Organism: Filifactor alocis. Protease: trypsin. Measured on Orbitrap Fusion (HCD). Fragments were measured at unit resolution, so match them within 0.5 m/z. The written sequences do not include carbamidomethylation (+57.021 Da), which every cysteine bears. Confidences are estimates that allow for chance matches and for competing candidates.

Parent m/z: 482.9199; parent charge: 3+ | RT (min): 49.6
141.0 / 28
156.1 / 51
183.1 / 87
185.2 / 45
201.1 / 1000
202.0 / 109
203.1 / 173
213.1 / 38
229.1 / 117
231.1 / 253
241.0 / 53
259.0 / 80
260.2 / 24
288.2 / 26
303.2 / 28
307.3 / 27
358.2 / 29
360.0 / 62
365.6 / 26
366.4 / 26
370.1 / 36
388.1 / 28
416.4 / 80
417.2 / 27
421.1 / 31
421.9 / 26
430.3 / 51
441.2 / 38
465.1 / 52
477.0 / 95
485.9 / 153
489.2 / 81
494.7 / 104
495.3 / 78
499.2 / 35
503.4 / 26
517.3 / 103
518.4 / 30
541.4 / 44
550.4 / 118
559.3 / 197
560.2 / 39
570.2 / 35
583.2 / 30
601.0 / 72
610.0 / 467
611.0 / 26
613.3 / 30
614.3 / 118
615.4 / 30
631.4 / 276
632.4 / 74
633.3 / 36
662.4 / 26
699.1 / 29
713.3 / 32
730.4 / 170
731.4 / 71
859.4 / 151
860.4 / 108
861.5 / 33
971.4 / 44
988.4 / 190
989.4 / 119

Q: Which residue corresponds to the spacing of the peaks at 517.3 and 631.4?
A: A residue mass of 114.0, that of asparagine (N), matches the observed gap of 114.1.

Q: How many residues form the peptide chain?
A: It has 12 residues.

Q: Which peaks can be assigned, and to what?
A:
m/z 303.2: y2
m/z 416.4: y3
m/z 517.3: y4
m/z 631.4: y5
m/z 730.4: y6
m/z 365.6: y6^2+
m/z 859.4: y7
m/z 430.3: y7^2+
m/z 988.4: y8
m/z 494.7: y8^2+
m/z 559.3: y9^2+
m/z 610.0: y10^2+
m/z 229.1: b2
m/z 499.2: y4-H2O
m/z 614.3: y5-NH3
m/z 713.3: y6-NH3
m/z 485.9: y8-H2O^2+
m/z 550.4: y9-H2O^2+
m/z 441.2: b4-H2O
m/z 570.2: b5-H2O
m/z 201.1: a2
m/z 477.0: precursor-H2O^3+
m/z 417.2: y3 13C
m/z 518.4: y4 13C
m/z 615.4: y5-NH3 13C
m/z 632.4: y5 13C
m/z 731.4: y6 13C
m/z 989.4: y8 13C

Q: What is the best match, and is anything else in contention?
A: DLTEEEVNTLRK
Estimated confidence: 0.99

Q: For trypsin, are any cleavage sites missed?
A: 1, C-terminal to R11.

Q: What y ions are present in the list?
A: y2, y3, y4, y5, y6, y7, y8, y9 and y10.

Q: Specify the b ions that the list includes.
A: b2.

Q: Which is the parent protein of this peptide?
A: Small ribosomal subunit protein uS13 (rpsM, D6GQ47), residues 47 to 58.